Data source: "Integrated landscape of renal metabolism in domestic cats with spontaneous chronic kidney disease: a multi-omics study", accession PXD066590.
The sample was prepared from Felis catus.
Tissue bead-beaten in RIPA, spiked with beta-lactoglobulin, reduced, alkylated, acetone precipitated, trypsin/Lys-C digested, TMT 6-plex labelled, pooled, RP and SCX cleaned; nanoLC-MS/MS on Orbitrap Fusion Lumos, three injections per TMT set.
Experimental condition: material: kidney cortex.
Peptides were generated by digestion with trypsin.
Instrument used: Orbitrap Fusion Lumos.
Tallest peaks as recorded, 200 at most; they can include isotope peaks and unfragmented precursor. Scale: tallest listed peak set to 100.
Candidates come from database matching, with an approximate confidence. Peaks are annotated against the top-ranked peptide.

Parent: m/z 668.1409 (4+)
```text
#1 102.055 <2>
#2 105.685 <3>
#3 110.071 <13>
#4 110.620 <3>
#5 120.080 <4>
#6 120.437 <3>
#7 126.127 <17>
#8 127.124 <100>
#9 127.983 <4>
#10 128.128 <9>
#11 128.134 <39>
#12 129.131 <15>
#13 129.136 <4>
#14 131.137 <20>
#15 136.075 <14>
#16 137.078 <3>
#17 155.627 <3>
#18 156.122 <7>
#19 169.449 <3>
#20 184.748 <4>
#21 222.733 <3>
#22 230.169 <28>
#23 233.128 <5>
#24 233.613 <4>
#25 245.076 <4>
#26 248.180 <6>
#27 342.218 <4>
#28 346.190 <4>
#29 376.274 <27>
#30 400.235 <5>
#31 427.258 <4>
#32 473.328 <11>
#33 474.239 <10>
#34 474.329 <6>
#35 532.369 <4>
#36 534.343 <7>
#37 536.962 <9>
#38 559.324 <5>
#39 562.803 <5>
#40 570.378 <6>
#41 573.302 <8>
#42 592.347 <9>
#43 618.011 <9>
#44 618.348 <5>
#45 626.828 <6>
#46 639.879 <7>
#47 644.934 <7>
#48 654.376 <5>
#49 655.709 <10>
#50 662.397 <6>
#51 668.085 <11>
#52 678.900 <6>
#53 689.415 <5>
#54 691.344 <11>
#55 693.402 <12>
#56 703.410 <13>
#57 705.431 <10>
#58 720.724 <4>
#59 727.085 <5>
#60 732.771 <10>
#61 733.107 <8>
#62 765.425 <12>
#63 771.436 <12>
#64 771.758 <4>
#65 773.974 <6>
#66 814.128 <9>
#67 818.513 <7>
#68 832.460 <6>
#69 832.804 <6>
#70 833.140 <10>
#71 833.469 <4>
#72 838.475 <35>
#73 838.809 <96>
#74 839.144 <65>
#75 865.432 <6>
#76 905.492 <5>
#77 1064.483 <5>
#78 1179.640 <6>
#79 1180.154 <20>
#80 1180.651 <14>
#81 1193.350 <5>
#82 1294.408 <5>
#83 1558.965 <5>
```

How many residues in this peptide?
14 amino acid residues.

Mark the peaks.
reporter (127.124) | reporter (128.134) | tag ion (230.169) | y1 (376.274) | reporter (131.137) | reporter (126.127) | reporter (129.131) | immonium Y (136.075) | b13^3+ (765.425) | b11^3+ (693.402) | b7^2+ (691.344) | b10^3+ (655.709) | y4 (705.431) | y12^3+ (732.771) | b2 (474.239) | b9^3+ (618.011) | y3 (592.347) | reporter (128.128) | y12^3+ iso1 (733.107) | y5 (818.513) | y7^2+ (644.934) | b6^2+ (626.828) | y9^2+ (773.974) | b9^3+ iso1 (618.348) | b12^3+ (727.085) | reporter (129.136) | immonium Y iso1 (137.078) | immonium E (102.055)

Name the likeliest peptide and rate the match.
  [+229.1629]-EDK[+229.1629]YEEEIK[+229.1629]ILTDK[+229.1629] (99%)